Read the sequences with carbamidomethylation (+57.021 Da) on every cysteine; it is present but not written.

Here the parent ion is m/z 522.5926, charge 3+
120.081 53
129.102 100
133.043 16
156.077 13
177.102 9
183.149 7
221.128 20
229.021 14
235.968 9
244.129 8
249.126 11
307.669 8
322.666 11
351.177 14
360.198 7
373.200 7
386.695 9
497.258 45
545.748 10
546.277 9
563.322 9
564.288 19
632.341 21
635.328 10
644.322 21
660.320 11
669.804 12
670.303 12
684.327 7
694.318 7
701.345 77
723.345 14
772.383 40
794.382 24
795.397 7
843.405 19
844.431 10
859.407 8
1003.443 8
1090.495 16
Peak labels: y1 (156.077), y4 (497.258), y5 (644.322), y5^2 (322.666), y6 (701.345), y6^2 (351.177), y7 (772.383), y7^2 (386.695), y9 (1003.443), y10 (1090.495), y10^2 (545.748), y12^2 (669.804), b5 (563.322), b6 (723.345), b7 (794.382), y6-NH3 (684.327), imm(F) (120.081), imm(C(cam)) (133.043), y12^2 iso1 (670.303)
Sequence: KVTFSCAAGFGQRH
Confidence: near certain
Share of listed intensity explained: 56%
Backbone bonds with an ion: 9 of 13
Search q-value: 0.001
Observed mass: 1564.756 Da

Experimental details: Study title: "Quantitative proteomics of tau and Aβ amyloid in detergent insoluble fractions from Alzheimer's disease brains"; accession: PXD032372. Species sampled: Homo sapiens. Conditions of this sample: material: frontal cortex; clinical group: Alzheimer's disease. Digest: Lys-N. Note that the data were acquired on Orbitrap Eclipse with HCD fragmentation.